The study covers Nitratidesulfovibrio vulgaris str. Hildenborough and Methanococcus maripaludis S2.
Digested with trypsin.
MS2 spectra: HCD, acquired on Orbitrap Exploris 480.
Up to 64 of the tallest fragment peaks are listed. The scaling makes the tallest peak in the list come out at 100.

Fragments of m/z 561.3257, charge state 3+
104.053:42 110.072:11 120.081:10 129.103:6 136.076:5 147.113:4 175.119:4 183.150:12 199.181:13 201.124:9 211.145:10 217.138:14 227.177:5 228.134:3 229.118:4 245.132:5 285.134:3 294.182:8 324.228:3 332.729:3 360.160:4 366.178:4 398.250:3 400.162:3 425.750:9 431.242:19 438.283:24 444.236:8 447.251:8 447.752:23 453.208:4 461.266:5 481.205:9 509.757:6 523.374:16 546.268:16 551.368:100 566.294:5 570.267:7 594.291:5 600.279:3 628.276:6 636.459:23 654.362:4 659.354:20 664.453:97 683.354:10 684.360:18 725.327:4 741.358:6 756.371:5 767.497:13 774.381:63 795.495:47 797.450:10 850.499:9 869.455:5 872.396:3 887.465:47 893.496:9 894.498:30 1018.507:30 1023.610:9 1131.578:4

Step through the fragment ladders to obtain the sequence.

Precursor record: m/z 561.3257 | charge 3+ | neutral mass 1680.955 Da.

The y ladder begins at 19.018 (water plus a proton) and is read from the C-terminus:
y1 147.113: +128.095 = K
y2 294.182: +147.069 = F
y3 431.242: +137.060 = H
y4 546.268: +115.026 = D
y5 659.354: +113.086 = L/I
y6 774.381: +115.027 = D
y7 887.465: +113.084 = L/I
y8 1018.507: +131.042 = M
What is left from the last y ion to MH+: 663.46 = a stretch that the mass alone does not identify

b ladder (N-terminus first), start = proton (1.007):
b? 438.283: +437.276 = a stretch that the mass alone does not identify
b? 551.368: +113.085 = L/I
b? 664.453: +113.085 = L/I
b? 795.495: +131.042 = M
b? 1023.610: +228.115 = maybe D + L/I, or E + V; order not shown

The steps fix {437.276}LLMLDLDHFK, where a mass stands for residues that they leave open. Any L could be I.

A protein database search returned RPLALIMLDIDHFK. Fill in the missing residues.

- RPLA: calculated 437.275, observed 437.276
Total: 1680.939 Da calculated, 1680.955 Da from the precursor.

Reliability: 0.99
Annotation: 147.113 [y(1)], 294.182 [y(2)], 431.242 [y(3)], 546.268 [y(4)], 659.354 [y(5)], 774.381 [y(6)], 887.465 [y(7)], 444.236 [y(7)²⁺], 1018.507 [y(8)], 509.757 [y(8)²⁺], 566.294 [y(9)²⁺], 438.283 [b(4)], 551.368 [b(5)], 664.453 [b(6)], 332.729 [b(6)²⁺], 795.495 [b(7)], 398.250 [b(7)²⁺], 1023.610 [b(9)], 129.103 [y(1)-H2O], 756.371 [y(6)-H2O], 869.455 [y(7)-H2O], 175.119 [b(3)-H2O²⁺], 523.374 [a(5)], 636.459 [a(6)], 767.497 [a(7)], 183.150 [PL-CO internal], 199.181 [LI-CO internal], 201.124 [LD-CO internal], 211.145 [PL internal], 217.138 [IM-CO internal], 227.177 [LI internal], 229.118 [LD internal], 245.132 [IM internal], 285.134 [HF internal], 360.160 [MLD internal], 366.178 [IDH internal], 400.162 [DHF internal], 481.205 [DIDH internal], 104.053 [Imm-M], 110.072 [Imm-H], 120.081 [Imm-F]